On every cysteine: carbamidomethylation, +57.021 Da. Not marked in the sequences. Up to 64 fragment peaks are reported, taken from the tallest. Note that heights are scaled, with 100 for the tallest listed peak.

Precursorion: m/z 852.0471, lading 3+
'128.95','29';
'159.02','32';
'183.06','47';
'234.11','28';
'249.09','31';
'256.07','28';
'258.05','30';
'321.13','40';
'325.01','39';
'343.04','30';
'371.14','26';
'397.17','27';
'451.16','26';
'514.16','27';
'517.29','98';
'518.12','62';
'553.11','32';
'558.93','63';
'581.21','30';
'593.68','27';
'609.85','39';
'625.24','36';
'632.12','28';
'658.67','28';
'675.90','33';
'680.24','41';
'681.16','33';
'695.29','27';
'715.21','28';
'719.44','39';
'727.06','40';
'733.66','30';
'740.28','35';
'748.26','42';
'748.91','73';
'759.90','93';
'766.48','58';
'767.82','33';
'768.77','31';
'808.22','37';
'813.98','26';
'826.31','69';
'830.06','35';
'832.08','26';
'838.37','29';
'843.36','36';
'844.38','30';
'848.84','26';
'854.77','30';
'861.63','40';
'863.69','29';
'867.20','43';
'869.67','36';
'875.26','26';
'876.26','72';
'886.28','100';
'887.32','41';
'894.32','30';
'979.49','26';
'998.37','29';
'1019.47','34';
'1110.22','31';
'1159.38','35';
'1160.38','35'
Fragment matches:
  234.11 y2+ +SK
  321.13 y3+ +S
  517.29 y5+ +PV
  680.24 y6+ +Y
  843.36 y7+ +Y
  658.67 y11++
  748.26 b7+
  1019.47 b18++
What it could be:
  MSPATFINAM(ox)TGPDCTYYPVSSK | 0.80
  M(ox)SPATFINAMTGPDCTYYPVSSK | 0.05
The peaks do not settle the modification site.
Species: Trichodesmium erythraeum

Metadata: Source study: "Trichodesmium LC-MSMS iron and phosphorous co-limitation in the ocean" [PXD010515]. Source species: Trichodesmium erythraeum IMS101. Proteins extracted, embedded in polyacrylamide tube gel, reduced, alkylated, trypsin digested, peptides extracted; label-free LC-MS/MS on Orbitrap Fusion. Conditions of this sample: strain: IMS101. Protease for the digest: trypsin. For these measurements the instrument was Orbitrap Fusion. The fragment scans are low resolution (about ±0.5 m/z).